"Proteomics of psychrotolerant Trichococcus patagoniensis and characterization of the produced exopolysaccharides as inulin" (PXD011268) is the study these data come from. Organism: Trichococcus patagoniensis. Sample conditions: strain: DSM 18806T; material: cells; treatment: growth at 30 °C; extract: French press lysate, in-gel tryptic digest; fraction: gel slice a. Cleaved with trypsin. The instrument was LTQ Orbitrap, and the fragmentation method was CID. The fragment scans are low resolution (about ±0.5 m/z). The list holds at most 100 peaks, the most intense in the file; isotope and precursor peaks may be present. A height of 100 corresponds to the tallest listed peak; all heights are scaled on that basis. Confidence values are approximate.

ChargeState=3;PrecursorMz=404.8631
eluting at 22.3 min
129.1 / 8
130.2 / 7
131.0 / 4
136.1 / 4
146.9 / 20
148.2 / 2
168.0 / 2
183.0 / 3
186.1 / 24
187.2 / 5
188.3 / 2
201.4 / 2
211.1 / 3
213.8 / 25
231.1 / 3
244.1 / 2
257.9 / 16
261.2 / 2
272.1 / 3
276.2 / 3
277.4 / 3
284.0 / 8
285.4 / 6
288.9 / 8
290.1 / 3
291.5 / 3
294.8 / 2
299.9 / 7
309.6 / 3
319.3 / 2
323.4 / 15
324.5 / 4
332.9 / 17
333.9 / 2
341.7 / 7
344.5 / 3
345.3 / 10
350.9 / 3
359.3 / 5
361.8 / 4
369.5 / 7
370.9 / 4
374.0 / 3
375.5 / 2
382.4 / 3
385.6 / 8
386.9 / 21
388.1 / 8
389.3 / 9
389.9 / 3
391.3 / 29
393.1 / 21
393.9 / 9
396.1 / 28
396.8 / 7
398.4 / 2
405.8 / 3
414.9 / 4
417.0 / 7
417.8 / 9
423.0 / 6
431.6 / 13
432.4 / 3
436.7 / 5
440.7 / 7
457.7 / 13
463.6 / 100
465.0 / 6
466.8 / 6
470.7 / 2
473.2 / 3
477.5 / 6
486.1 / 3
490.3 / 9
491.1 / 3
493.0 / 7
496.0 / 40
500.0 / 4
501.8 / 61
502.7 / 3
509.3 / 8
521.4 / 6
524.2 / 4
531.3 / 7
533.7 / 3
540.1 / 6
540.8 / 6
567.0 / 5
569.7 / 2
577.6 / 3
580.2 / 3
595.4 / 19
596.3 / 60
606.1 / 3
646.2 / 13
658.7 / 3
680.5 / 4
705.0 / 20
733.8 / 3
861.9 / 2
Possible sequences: {"KLC[Carbamidomethyl]EDYAWK": "85%"}
Modifications: carbamidomethylation on C3
Formula: C55H81N13O16S
Calculated monoisotopic mass: 1211.5645 Da
Taxon: Trichococcus patagoniensis
Precursor neutral mass: 1211.567 Da
Explained peaks:
- b6-H2O++, 396.1
- y3-NH3+, 386.9
- y1+, 146.9
- y2+, 332.9
- b5++, 323.4
- b7-H2O++, 431.6
- b5+, 646.2
- y3-NH3+ iso1, 388.1
- y4+, 567.0